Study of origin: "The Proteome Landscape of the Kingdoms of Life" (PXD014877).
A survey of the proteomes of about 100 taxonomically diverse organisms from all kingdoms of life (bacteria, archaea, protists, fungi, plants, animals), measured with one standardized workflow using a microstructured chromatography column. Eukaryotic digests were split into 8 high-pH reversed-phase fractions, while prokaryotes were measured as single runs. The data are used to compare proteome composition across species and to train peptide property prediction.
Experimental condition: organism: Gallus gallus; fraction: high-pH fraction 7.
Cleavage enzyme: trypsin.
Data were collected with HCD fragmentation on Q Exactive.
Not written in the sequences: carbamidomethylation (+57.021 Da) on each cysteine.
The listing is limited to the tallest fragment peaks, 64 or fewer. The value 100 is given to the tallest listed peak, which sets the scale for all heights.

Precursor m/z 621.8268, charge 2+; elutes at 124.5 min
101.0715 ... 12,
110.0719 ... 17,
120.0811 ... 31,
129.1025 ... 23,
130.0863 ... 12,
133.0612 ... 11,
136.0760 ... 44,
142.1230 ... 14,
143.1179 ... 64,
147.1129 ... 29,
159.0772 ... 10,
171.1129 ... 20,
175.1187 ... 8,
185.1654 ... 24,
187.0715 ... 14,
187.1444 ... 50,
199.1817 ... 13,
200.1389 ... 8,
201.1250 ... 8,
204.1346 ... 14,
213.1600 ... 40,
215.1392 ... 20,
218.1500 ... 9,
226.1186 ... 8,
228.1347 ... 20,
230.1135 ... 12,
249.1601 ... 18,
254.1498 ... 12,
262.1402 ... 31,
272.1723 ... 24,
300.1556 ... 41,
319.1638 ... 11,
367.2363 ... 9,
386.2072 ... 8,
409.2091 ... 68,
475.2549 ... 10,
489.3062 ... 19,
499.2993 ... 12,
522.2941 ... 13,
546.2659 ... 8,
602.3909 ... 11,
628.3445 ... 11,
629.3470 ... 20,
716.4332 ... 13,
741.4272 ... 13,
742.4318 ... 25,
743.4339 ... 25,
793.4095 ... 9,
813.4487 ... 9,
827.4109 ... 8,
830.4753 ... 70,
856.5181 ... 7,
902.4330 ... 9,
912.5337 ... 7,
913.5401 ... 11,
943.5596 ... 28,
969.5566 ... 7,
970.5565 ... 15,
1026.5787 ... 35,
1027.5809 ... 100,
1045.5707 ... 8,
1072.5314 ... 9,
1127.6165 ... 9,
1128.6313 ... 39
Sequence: GIGIENIHYLN, 65%
Neutral mass: 1241.639 Da
Peak identities: y1+ (133.0612), y3+ (409.2091), y4+ (546.2659), y7+ (902.4330), y9+ (1072.5314), b2+ (171.1129), b3+ (228.1347), a2+ (143.1179), a3+ (200.1389), internal-GIE (300.1556), imm H (110.0719), imm Y (136.0760)